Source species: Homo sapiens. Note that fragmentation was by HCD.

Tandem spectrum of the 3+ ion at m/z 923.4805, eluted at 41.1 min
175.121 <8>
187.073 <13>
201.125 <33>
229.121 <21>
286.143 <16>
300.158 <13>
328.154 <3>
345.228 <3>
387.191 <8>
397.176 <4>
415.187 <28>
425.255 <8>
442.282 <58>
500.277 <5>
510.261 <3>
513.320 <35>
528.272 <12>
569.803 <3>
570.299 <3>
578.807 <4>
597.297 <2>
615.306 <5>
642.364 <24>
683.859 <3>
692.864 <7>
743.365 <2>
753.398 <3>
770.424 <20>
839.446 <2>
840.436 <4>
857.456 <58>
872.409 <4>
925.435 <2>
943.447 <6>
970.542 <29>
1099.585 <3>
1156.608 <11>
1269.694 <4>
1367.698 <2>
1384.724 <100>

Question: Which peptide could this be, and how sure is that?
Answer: [+43.0058]-RQATQVLQEMRDLGELSQEAPGLR
Confidence: 99%

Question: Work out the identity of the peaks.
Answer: y1 175.121; int GE 187.073; int LS 201.125; int DL 229.121; int DLG 286.143; int LGE 300.158; y3 345.228; int GELS 387.191; int DLGE 415.187; y4-NH3 425.255; y4 442.282; y5 513.320; y11-H2O(2+) 569.803; y11-NH3(2+) 570.299; y11(2+) 578.807; y6 642.364; b11-H2O(2+) 683.859; b11(2+) 692.864; y7-NH3 753.398; y7 770.424; y8-H2O 839.446; y8-NH3 840.436; y8 857.456; y9 970.542; y10 1099.585; y11 1156.608; y12 1269.694; b11-NH3 1367.698; b11 1384.724

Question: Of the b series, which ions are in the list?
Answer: b11.

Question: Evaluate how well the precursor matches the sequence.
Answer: The calculated m/z equals 923.4751; accordingly, the error equals +5.8 ppm.

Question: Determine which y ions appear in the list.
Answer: y1, y3, y4, y5, y6, y7, y8, y9, y10, y11 and y12.

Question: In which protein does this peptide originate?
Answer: Pleckstrin homology domain-containing family O member 2 (PLEKHO2, Q8TD55), residues 452 to 475.